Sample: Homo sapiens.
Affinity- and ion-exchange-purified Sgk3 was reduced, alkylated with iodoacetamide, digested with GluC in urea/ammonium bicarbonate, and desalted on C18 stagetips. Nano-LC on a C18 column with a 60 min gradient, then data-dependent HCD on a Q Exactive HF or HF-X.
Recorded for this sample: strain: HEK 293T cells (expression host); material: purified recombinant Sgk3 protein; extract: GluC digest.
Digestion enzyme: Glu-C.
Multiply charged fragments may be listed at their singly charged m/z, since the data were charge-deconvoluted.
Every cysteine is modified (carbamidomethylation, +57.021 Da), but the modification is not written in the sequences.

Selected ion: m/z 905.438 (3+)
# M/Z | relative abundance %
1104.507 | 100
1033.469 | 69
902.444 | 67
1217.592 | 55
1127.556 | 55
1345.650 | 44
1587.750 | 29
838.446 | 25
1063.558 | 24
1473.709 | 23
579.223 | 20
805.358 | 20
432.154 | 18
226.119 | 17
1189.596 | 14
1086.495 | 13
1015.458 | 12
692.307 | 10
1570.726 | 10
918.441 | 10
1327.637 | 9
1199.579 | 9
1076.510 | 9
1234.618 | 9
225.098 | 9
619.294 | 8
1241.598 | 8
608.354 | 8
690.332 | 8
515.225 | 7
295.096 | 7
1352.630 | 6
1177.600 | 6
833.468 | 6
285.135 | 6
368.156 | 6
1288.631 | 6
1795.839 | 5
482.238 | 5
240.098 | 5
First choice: HSSLGHADLDALQQNPQPLIFHM[+15.9949]E [99%]
Elemental formula: C118H180N34O38S | Explained intensity: 97% | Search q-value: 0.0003 | Species: Homo sapiens | Neutral mass: 2713.292 Da | Order taken from the database: H1-S2, S3-G5, P16-Q17, P18-L19, M23-E24
Peak assignments:
* 1104.507 = b11
* 1033.469 = b10
* 902.444 = y7
* 1217.592 = b12
* 1127.556 = y9
* 1345.650 = b13
* 1587.750 = b15
* 838.446 = y7-CH4SO
* 1063.558 = y9-CH4SO
* 1473.709 = b14
* 579.223 = y4
* 805.358 = b8
* 432.154 = y3
* 226.119 = internal PQ
* 1189.596 = a12
* 1086.495 = b11-H2O
* 1015.458 = b10-H2O
* 692.307 = y5
* 1570.726 = b15-NH3
* 918.441 = b9
* 1327.637 = b13-H2O
* 1199.579 = b12-H2O
* 1076.510 = a11
* 225.098 = b2
* 619.294 = b6
* 1241.598 = y10
* 608.354 = internal PLIFH
* 690.332 = b7
* 515.225 = y4-CH4SO
* 295.096 = y2
* 1352.630 = y11-NH3
* 1177.600 = y10-CH4SO
* 285.135 = internal FH
* 368.156 = y3-CH4SO
* 1795.839 = b17-NH3
* 482.238 = b5